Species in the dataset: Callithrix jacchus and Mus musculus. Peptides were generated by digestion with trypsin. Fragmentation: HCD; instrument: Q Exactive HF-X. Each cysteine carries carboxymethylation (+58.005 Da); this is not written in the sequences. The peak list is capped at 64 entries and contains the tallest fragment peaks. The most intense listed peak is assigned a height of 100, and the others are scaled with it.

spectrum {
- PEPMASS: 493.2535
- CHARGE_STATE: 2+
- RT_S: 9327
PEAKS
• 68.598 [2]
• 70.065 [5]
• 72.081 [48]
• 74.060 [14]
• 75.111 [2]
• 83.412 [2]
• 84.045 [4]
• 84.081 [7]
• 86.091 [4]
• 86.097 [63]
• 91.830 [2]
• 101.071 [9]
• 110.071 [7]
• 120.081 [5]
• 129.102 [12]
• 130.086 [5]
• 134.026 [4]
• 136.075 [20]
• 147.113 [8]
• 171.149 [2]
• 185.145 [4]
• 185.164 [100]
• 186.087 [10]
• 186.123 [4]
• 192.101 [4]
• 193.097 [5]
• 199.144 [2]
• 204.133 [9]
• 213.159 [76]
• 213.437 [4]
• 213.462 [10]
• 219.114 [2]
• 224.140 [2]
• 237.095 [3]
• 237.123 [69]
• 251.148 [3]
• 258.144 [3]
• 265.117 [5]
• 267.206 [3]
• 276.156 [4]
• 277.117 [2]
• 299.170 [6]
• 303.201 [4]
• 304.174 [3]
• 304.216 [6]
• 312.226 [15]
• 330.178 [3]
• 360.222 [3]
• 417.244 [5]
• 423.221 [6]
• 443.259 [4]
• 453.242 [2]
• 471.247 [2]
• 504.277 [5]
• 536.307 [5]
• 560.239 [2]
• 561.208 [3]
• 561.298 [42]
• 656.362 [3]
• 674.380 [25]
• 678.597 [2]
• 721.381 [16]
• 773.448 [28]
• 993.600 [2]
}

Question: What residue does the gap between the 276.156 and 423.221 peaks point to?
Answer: Taking the difference yields 147.065, in agreement with phenylalanine (F), residue mass 147.068.

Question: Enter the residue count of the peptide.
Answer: The peptide is 8 residues long.

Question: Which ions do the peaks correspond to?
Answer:
y1 +K	147.11
y2 +E	276.16
y3 +F	423.22
y4 +L	536.31
y6 +GQ	721.38
b2 +TY	265.12
y1-H2O	129.10
y1-NH3	130.09
y2-H2O	258.14
a1	74.06
a2	237.12
internal-GQL	299.17
E-H2O immonium	84.05
K-NH3 immonium	84.08
L/I immonium	86.10
Q immonium	101.07
F immonium	120.08
Y immonium	136.08

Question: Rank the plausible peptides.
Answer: TYGQLFEK (0.99)
Another precursor seems to contribute: LVVLGSGGVGK/2 at m/z 493.31, with y2 204.13, b2 213.16, y3 303.20, b3 312.23, y4 360.22, y5 417.24, y6 504.28, y7 561.30, y8 674.38, y9 773.45